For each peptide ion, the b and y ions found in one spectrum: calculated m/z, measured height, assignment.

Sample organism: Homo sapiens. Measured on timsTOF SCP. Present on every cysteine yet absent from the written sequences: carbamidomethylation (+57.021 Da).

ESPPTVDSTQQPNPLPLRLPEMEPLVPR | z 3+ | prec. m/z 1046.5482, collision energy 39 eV
512.235 / 47 "b5"
534.281 / 50 "y9^2+"
581.377 / 62 "y5"
611.304 / 80 "b6"
710.420 / 47 "y6"
726.330 / 49 "b7"
773.942 / 93 "y13^2+"
879.011 / 68 "y15^2+"
970.503 / 71 "y8"
984.559 / 100 "y17^2+"
1042.469 / 48 "b10"
1170.527 / 8 "b11"
1327.660 / 48 "b24^2+"
1412.755 / 73 "y25^2+"

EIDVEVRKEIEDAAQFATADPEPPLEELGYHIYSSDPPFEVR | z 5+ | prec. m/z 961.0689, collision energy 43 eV
358.161 / 36 "b3"
457.229 / 26 "b4"
647.351 / 59 "y5"
685.340 / 61 "b6"
723.854 / 49 "y12^2+"
744.404 / 68 "y6"
799.407 / 32 "b14^2+"
859.431 / 42 "y7"
863.436 / 100 "b15^2+"
936.971 / 87 "b16^2+"
954.960 / 71 "y16^2+"
972.489 / 47 "b17^2+"
1058.531 / 50 "b19^2+"
1098.579 / 24 "b9"
1116.045 / 70 "b20^2+"
1173.076 / 49 "y20^2+"
1229.093 / 21 "b22^2+"
1309.642 / 12 "y11"
1343.637 / 31 "y23^2+"

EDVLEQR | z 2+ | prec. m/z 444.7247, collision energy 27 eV
303.178 / 55 "y2"
344.145 / 100 "b3"
432.220 / 71 "y3"
545.304 / 72 "y4"
644.373 / 53 "y5"
759.400 / 40 "y6"

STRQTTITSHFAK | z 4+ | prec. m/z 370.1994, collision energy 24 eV
345.188 / 44 "b3"
365.218 / 70 "y3"
473.247 / 28 "b4"
502.277 / 41 "y4"
574.294 / 100 "b5"
589.309 / 66 "y5"
675.342 / 44 "b6"
690.357 / 42 "y6"

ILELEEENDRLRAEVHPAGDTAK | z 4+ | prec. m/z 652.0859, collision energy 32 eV
218.150 / 57 "y2"
319.198 / 32 "y3"
330.172 / 100 "y7^2+"
356.218 / 88 "b3"
491.246 / 75 "y5"
598.345 / 28 "b5"
621.304 / 8 "b10^2+"
659.336 / 49 "y7"
856.430 / 67 "b7"
905.471 / 49 "b15^2+"
974.000 / 75 "b16^2+"

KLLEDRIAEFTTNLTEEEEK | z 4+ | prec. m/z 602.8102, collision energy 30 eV
276.155 / 52 "y2"
405.198 / 39 "y3"
434.766 / 100 "b7^2+"
484.313 / 14 "b4"
534.241 / 46 "y4"
534.806 / 77 "b9^2+"
608.340 / 90 "b10^2+"
658.864 / 42 "b11^2+"
663.283 / 62 "y5"
709.388 / 64 "b12^2+"
764.331 / 69 "y6"
766.409 / 81 "b13^2+"
770.854 / 6 "y13^2+"
822.951 / 56 "b14^2+"
877.415 / 37 "y7"

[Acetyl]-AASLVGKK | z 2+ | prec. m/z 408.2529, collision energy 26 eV
275.208 / 65 "y2"
332.229 / 95 "y3"
385.208 / 64 "b4"
431.298 / 77 "y4"
484.277 / 36 "b5"
544.382 / 100 "y5"
631.414 / 40 "y6"
702.451 / 80 "y7"